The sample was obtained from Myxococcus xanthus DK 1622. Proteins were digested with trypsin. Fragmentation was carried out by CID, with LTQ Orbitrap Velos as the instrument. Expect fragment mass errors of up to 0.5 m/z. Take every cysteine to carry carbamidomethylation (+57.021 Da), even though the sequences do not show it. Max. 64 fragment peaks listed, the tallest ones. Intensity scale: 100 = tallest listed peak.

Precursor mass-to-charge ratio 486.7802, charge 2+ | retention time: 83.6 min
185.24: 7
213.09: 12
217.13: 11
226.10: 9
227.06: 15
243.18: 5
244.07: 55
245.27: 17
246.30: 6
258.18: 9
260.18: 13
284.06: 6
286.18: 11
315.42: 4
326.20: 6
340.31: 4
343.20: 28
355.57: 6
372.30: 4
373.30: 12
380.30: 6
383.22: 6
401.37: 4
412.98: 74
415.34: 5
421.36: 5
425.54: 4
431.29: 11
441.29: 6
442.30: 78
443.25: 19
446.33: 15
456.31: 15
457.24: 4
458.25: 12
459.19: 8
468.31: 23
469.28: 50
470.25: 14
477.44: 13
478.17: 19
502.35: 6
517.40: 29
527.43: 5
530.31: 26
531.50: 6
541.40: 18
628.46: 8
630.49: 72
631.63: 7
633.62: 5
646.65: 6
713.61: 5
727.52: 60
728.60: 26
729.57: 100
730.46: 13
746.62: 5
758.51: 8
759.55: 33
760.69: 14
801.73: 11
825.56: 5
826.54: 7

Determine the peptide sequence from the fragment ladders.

Neutral precursor mass: 971.546 Da, from m/z 486.7802 at charge 2+.

From the C-terminus, the y series, with water plus one proton (19.018) as its origin:
y2 260.18: +241.16 = maybe K/Q + L/I; order not shown
y3 446.33: +186.15 = W
y4 517.40: +71.07 = A
y5 630.49: +113.09 = L/I
y6 729.57: +99.08 = V
Interval from the last y ion to the full peptide (MH+): 242.98 = maybe D + K/Q, or E + N, or G + W, or R + S; order not shown

b-ion ladder, read starting at the N-terminus, from a single proton (1.007):
b2 244.07: +243.06 = maybe D + K/Q, or E + N, or G + W, or R + S; order not shown
b3 343.20: +99.13 = V
b4 456.31: +113.11 = L/I
b5 527.43: +71.12 = A
b7 826.54: +299.11 = maybe L/I + W; order not shown
MH+ minus water minus the last b ion: 128.00 = K/Q

Joining the ladders at b 826.54 and y 260.18: 113.16 = L/I

The steps fix {243.06}VLAWL(K/Q), where a mass stands for residues that they leave open. L = Leu or Ile.

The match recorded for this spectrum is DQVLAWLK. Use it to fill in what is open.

243.06: DQ, 243.086 by calculation
The whole peptide comes to 971.544 Da, against 971.546 measured.

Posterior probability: 0.99
Fragment annotation:
226.10 b(2)-H2O
227.06 b(2)-NH3
243.18 y(2)-NH3
244.07 b(2)
260.18 y(2)
326.20 b(3)-NH3
343.20 b(3)
446.33 y(3)
456.31 b(4)
457.24 b(4) iso1
517.40 y(4)
527.43 b(5)
630.49 y(5)
631.63 y(5) iso1
729.57 y(6)
730.46 y(6) iso1
826.54 b(7)